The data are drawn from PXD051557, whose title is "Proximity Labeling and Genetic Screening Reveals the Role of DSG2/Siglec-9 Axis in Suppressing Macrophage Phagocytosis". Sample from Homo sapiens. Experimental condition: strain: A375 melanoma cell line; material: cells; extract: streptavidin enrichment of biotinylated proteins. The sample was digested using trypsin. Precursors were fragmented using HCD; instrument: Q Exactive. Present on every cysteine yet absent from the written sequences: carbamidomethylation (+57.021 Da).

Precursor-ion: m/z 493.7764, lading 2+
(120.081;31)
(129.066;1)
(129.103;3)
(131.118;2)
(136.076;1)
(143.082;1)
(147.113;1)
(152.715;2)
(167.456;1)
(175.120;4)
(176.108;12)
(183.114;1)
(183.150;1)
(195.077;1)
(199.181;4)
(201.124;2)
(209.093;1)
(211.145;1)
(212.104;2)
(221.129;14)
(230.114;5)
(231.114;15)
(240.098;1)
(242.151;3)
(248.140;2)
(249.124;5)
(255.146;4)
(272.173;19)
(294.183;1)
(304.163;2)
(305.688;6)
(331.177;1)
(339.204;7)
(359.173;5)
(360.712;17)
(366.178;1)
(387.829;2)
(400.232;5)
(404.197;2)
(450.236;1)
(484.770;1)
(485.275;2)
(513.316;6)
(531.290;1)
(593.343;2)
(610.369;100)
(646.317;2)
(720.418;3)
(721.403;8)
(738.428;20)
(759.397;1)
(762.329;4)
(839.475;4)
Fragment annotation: y1 (175.120) | y2 (272.173) | y3 (400.232) | y4 (513.316) | y5 (610.369) | y5²⁺ (305.688) | y6 (738.428) | y7 (839.475) | b2 (249.124) | y2-NH3 (255.146) | y5-NH3 (593.343) | y6-NH3 (721.403) | b2-H2O (231.114) | b3-H2O (359.173) | a2 (221.129) | prec-H2O²⁺ (484.770) | int. PL-CO (183.150) | int. PL (211.145) | int. TQ-H2O (212.104) | int. TQ (230.114) | int. LQ (242.151) | int. QPL (339.204) | Imm-F (120.081)
Top candidate: FTQPLQPR
Match confidence: 99%
Modifications: none | Elemental formula: C45H71N13O12 | Calculated mass: 985.5345 Da | Mass error: +3.8 ppm | Matched intensity: 77% | Backbone bonds with an ion: 7 of 7 | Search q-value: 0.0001 | Protein's organism: Homo sapiens | Observed mass: 985.538 Da